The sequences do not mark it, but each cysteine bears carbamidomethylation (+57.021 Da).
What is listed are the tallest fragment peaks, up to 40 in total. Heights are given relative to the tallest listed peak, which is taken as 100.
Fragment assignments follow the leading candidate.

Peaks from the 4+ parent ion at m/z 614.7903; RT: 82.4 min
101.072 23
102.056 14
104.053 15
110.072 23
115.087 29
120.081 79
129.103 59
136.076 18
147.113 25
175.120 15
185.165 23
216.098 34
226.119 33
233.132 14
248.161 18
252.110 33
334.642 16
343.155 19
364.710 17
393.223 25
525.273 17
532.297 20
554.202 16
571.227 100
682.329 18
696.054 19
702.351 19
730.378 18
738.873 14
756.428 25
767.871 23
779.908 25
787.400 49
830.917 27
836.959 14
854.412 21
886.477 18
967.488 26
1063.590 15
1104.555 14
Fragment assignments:
147.11: y1
248.16: y2
854.41: y8
967.49: y9
1104.56: y10
682.33: y12^2
738.87: y13^2
787.40: y14^2
525.27: y14^3
830.92: y15^2
252.11: b2
571.23: b5
334.64: b6^2
129.10: y1-18
554.20: b5-17
216.10: int QS
226.12: int PQ
101.07: imm Q
104.05: imm M
110.07: imm H
120.08: imm F
Proposed peptides:
1. NHGFDPQSPLCVHIMMSGTVTK, 0.90
Molecular formula: C105H166N30O32S3; Calculated mass: 2455.1447 Da; Precursor mass error: -5.1 ppm; Explained intensity: 64%; Backbone bonds with an ion: 12 of 21; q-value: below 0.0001; Protein: Protein CREG1 (Creg1, O88668); Taxon: Mus musculus; Neutral mass: 2455.132 Da

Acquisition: Organism: Mus musculus. The sample: genotype: wild type; health: healthy. Protease for the digest: trypsin. MS2 spectra: HCD, acquired on Q Exactive HF-X.